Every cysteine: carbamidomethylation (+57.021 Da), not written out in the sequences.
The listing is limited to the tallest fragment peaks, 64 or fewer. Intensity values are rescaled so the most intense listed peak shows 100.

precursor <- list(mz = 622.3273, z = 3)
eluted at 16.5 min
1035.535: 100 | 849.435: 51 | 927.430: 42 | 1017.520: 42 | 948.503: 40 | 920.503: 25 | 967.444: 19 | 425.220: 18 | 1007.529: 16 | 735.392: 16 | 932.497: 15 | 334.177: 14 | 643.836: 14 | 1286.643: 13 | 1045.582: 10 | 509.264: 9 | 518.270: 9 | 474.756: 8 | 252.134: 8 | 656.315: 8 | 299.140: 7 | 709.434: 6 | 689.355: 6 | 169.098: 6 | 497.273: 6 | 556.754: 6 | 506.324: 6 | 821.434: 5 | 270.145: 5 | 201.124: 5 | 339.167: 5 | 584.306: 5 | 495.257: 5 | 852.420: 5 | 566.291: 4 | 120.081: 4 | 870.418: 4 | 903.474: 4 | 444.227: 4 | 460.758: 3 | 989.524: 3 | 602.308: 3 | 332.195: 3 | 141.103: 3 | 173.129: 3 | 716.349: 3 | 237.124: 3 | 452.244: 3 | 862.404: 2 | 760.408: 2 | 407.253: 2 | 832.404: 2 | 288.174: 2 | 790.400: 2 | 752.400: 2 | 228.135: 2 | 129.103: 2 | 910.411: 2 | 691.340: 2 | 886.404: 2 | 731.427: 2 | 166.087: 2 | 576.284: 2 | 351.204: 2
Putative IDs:
  RHLVDNNVSPATVQPAF - very strong, 99%
Modified residues: none; Elemental formula: C82H129N25O25; Intensity explained: 65%; Bond coverage: 9 of 16; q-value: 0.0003; Taxon: Toxoplasma gondii; Stretches of unproven order: R1-L3, D5-N6, P10-Q14
Assignments: {"166.09": "y1 +F", "237.12": "y2 +A", "334.18": "y3 +P", "407.25": "b3 +RHL", "506.32": "b4 +V", "735.39": "b6 +DN", "849.44": "b7 +N", "425.22": "b7^2", "948.50": "b8 +V", "474.76": "b8^2", "1035.54": "b9 +S", "518.27": "b9^2", "444.23": "y4-H2O", "832.40": "b7-NH3", "1017.52": "b9-H2O", "509.26": "b9-H2O^2", "643.84": "b12-H2O^2", "821.43": "a7", "920.50": "a8", "141.10": "internal-PA-CO", "169.10": "internal-PA", "173.13": "internal-TV-CO", "201.12": "internal-TV", "228.14": "internal-VQ", "252.13": "internal-PAT-H2O", "270.15": "internal-PAT", "497.27": "internal-PATVQ", "120.08": "imm. F"}

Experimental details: Species in the dataset: Toxoplasma gondii RH and Toxoplasma gondii PRU. The study asks which proteins bind the Toxoplasma gondii MORC protein, a transcriptional repressor of sexual commitment. HA-Flag-tagged MORC was affinity purified from tachyzoites of two strains (RH and Pru, both lacking ku80), and the co-purified proteins were separated by gel and identified by tandem mass spectrometry. Anti-FLAG M2 affinity purification of HA-Flag-MORC from parasite extracts, FLAG peptide elution, optional Superose 6 size exclusion, gel bands excised, in-gel trypsin digestion, nanoLC C18 25-min gradient, Orbitrap Velos Pro (RH) or Q Exactive Plus (Pru) MS/MS. Recorded for this sample: genotype: HA-Flag-tagged MORC, ku80 knockout; material: parasite cell extract, affinity purified eluate gel band; treatment: anti-FLAG pull-down of MORC. The digesting enzyme was trypsin.